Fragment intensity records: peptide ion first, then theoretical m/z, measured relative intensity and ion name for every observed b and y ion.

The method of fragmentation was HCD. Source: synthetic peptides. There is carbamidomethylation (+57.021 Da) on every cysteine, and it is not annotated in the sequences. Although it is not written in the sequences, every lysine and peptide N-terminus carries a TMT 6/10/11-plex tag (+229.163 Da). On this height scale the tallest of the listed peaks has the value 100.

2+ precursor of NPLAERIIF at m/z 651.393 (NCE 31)
```text
166.0863|5 [y1]
279.1703|7 [y2]
344.2131|89 [b1]
441.2659|4 [b2]
455.7690|49 [b6²⁺]
512.3110|25 [b7²⁺]
548.3555|18 [y4]
554.3500|17 [b3]
568.8531|56 [b8²⁺]
625.3871|28 [b4]
677.3981|3 [y5]
748.4352|9 [y6]
754.4297|20 [b5]
861.5193|5 [y7]
958.5720|100 [y8]
```

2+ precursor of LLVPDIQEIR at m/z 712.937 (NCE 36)
```text
175.1190|27 [y1]
288.2030|48 [y2]
343.2543|58 [b1]
417.2456|2 [y3]
456.3383|77 [b2]
545.3042|4 [y4]
555.4067|87 [b3]
658.3882|100 [y5]
767.4865|62 [b5]
773.4152|3 [y6]
870.4680|71 [y7]
880.5705|13 [b6]
969.5364|26 [y8]
1008.6291|7 [b7]
1082.6205|43 [y9]
1137.6716|16 [b8]
1250.7557|6 [b9]
```

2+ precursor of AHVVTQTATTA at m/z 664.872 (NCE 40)
```text
191.1026|18 [y2]
292.1503|2 [y3]
301.2073|18 [b1]
369.2290|19 [b5²⁺]
433.2583|18 [b6²⁺]
438.2662|96 [b2]
483.7821|8 [b7²⁺]
519.3007|2 [b8²⁺]
537.3347|100 [b3]
636.4031|87 [b4]
737.4507|26 [b5]
865.5093|11 [b6]
966.5570|4 [b7]
```